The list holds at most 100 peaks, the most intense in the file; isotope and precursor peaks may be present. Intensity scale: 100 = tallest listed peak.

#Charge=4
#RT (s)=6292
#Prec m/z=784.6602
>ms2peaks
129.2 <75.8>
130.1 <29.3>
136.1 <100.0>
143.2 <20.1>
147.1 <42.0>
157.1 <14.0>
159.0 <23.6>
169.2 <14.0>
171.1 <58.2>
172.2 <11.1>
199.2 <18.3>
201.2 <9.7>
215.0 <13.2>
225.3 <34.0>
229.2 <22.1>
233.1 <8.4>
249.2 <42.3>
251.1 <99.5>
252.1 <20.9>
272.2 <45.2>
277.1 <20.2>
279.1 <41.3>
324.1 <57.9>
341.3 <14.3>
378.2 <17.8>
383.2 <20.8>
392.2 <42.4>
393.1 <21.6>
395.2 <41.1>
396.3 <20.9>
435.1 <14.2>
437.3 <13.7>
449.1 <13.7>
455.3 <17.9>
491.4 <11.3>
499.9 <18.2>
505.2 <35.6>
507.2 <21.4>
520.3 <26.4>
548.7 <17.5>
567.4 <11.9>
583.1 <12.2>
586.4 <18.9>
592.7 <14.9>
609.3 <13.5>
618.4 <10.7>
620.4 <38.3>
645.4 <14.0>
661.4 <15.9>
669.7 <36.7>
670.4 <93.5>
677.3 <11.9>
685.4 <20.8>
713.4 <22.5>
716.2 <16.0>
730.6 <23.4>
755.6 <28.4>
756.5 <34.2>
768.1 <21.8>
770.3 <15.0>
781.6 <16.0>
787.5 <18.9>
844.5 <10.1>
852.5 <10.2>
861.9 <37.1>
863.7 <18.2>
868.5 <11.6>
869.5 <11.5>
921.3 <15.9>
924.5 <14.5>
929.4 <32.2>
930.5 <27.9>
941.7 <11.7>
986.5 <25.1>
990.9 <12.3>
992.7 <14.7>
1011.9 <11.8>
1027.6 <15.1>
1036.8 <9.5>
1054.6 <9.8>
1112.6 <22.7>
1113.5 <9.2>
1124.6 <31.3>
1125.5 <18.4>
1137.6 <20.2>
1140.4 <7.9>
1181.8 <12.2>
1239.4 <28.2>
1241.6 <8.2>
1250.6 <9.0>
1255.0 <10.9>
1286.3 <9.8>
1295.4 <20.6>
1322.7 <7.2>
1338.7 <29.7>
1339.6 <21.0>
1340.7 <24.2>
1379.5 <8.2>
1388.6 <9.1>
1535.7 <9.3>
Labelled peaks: 147.1 [y1 +K] | 395.2 [y3 +TF] | 609.3 [y5 +VD] | 756.5 [y6 +F] | 499.9 [y8++ +NK] | 1112.6 [y9 +N] | 1241.6 [y10 +E] | 1338.7 [y11 +P] | 669.7 [y11++] | 768.1 [y13++ +PV] | 929.4 [y15++ +HW] | 620.4 [y15+++] | 986.5 [y16++ +I] | 171.1 [b2 +LG] | 661.4 [b6] | 129.2 [y1-H2O] | 378.2 [y3-NH3] | 1181.8 [b20-H2O++] | 143.2 [a2] | 520.3 [a5] | 1137.6 [a10] | 136.1 [imm(Y)] | 159.0 [imm(W)] | 1113.5 [y9 13C] | 1339.6 [y11 13C]
Proposed peptide: LGVDYLDLYLIHWPVPENNKFVDTFK [near certain]
PTMs: none
Molecular formula: C151H219N33O40
Explained intensity: 33%
Cleavages seen: 13 of 25
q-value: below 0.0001
Neutral mass: 3134.612 Da
Stretches of unproven order: L1-G2, V3-L6, D7-L10, H12-W13, P14-V15, N19-K20, V22-D23, T24-F25

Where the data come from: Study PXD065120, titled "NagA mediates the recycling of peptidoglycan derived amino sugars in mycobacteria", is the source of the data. Origin (species): Mycolicibacterium smegmatis. Conditions of this sample: material: whole cells; medium: Middlebrook 7H9; time: mid-exponential phase (OD600 0.8); genotype: nagA deletion mutant. For digestion, trypsin was used. For these measurements the instrument was Orbitrap Fusion. The fragment scans are low resolution (about ±0.5 m/z).